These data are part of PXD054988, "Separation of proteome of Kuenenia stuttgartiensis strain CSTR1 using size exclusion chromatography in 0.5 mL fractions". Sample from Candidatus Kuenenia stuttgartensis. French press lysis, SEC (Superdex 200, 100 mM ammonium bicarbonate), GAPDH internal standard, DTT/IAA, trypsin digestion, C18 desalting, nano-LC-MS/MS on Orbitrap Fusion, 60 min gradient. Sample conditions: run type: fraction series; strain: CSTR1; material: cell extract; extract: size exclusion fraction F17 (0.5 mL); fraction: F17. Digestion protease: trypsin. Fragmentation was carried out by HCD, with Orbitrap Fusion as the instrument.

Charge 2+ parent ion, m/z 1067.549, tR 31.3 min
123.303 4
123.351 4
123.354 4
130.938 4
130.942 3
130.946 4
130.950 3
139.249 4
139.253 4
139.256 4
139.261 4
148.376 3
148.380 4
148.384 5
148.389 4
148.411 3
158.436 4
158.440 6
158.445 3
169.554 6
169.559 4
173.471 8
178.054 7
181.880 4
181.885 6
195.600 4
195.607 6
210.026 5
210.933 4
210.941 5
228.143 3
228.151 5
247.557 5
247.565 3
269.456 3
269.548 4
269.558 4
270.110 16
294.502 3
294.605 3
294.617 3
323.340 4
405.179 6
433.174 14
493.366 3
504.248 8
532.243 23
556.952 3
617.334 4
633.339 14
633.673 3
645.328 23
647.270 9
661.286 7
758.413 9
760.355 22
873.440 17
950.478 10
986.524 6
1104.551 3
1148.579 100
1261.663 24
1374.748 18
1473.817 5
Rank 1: IDPGDYVIIPTPGYPPYTR
Estimated confidence: 90%
Modified residues: none
Calculated monoisotopic mass: 2133.0783 Da
Protein match: LL-diaminopimelate aminotransferase (dapC, Q1Q3U7)
Protein positions: 115-133
Organism: Kuenenia stuttgartiensis
Peak identities: internal-DPG at 270.110 | internal-PGDY at 433.174 | internal-PGDYV at 532.243 | y5 at 633.339 | internal-PGDYVI at 645.328 | b6 at 661.286 | b7 at 760.355 | b8 at 873.440 | y8 at 950.478 | b9 at 986.524 | y10 at 1148.579 | y11 at 1261.663 | y12 at 1374.748 | y13 at 1473.817